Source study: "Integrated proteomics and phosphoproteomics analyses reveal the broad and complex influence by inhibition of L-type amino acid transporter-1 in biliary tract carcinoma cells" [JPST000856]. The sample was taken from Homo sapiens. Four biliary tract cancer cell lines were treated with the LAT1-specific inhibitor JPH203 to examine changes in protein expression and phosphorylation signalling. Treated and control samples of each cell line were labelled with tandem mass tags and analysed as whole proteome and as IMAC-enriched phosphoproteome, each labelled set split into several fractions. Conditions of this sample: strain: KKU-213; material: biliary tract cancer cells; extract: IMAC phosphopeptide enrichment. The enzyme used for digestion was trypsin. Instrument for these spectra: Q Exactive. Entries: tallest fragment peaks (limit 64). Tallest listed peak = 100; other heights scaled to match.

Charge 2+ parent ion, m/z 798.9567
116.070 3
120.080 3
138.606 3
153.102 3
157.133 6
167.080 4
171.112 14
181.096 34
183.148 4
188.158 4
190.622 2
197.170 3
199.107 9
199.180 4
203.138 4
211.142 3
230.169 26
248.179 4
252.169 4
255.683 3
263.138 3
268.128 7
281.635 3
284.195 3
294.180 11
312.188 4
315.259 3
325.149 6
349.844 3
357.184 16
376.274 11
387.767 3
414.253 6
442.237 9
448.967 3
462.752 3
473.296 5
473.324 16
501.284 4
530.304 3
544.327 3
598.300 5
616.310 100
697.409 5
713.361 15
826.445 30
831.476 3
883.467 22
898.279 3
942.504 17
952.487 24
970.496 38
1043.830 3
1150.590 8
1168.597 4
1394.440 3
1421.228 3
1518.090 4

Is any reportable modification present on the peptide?
Yes (a TMT 6/10/11-plex tag on the N-terminus).

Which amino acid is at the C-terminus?
It is leucine or isoleucine (L/I).

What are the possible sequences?
(+229.16)-PSSDPLGSPTLLAL (0.99)

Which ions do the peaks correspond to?
b4 (616.310), b8 (970.496), int PT-H2O (181.096), b6 (826.445), whole tag (230.169), b8-H2O (952.487), b7 (883.467), a8 (942.504), b5 (713.361), int LG (171.112), int PTL-H2O (294.180), int PT (199.107), b10-H2O (1150.590), b2 (414.253), b4-H2O (598.300), b10 (1168.597), y2 (203.138), int PL-CO (183.148), int PTL (312.188), b3 (501.284), int PL (211.142)

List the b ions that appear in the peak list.
b2, b3, b4, b5, b6, b7, b8 and b10.

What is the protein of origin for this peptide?
Fos-related antigen 1 (FOSL1, P15407), residues 258 to 271.

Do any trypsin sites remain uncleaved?
There are none.

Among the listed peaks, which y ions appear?
y2.